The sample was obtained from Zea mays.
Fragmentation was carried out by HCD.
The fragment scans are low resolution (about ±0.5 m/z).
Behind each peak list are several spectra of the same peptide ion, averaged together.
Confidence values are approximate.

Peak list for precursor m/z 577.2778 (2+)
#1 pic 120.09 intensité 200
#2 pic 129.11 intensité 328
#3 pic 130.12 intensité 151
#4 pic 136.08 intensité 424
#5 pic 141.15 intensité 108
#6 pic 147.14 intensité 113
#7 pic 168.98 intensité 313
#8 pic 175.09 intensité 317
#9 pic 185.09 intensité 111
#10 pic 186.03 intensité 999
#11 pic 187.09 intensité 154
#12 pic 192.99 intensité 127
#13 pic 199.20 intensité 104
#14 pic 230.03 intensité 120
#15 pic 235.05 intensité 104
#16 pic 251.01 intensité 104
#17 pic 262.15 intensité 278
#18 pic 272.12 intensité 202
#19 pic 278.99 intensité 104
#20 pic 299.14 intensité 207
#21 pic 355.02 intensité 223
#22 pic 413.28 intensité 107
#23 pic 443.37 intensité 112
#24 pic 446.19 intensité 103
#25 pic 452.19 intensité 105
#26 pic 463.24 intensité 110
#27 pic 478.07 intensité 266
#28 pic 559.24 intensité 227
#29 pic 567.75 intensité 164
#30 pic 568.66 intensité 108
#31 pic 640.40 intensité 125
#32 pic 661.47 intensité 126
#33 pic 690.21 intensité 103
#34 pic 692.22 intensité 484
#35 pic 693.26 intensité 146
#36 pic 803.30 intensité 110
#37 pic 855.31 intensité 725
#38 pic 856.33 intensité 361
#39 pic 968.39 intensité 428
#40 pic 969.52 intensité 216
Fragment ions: y1 (175.09), y2 (262.15), y4 (478.07), y6 (692.22), y7 (855.31), y8 (968.39), b2 (186.03), b3 (299.14), b2-NH3 (168.98), b5-H2O or y5-H2O (559.24), immonium Y (136.08), y6 13C (693.26), y7 13C (856.33), y8 13C (969.52)
Suggested sequence: GQIYDVSESR (prob. 0.99)
Explained intensity: 60%
Cleavages seen: 6 of 9
Stretches of unproven order: G1-Q2, D5-V6, S7-E8